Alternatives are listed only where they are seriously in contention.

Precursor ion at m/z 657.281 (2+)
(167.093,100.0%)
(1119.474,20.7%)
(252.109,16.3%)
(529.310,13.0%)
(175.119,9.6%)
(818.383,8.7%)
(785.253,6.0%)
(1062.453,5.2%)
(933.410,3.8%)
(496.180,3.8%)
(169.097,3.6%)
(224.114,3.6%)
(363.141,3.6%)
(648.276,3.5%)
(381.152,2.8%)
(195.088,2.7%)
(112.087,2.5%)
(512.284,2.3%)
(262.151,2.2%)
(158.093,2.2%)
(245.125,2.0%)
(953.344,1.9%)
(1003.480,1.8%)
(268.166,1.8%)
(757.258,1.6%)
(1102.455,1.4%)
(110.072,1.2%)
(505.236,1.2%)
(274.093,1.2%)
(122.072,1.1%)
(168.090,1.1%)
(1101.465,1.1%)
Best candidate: H(cam)GEDC(cam)EPAVSR
Estimated confidence: more likely than not
Runners-up: (cam)-HGEDC(cam)EPAVSR (less likely)
The site of the modification is ambiguous.
Organism: Equus caballus
Fragment ions for the first candidate: 175.119 -> y1 +R; 262.151 -> y2 +S; 529.310 -> y5 +PAV; 818.383 -> y7 +C(cam)E; 933.410 -> y8 +D; 1062.453 -> y9 +E; 1119.474 -> y10 +G; 252.109 -> b2 +H(cam)G; 381.152 -> b3 +E; 496.180 -> b4 +D; 785.253 -> b6 +C(cam)E; 953.344 -> b8 +PA; 158.093 -> y1-NH3; 245.125 -> y2-NH3; 512.284 -> y5-NH3; 1101.465 -> y10-H2O; 1102.455 -> y10-NH3; 363.141 -> b3-H2O; 167.093 -> a1; 224.114 -> a2; 757.258 -> a6; 648.276 -> precursor-H2O^2; 169.097 -> internal PA; 268.166 -> internal PAV; 110.072 -> immonium H; 112.087 -> immonium R-NH3

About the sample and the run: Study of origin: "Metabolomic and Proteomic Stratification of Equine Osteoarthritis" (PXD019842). The sample originates from Equus caballus. Recorded for this sample: material: synovial fluid; extract: native (no depletion). Proteolysis: trypsin. Acquisition instrument: Q Exactive.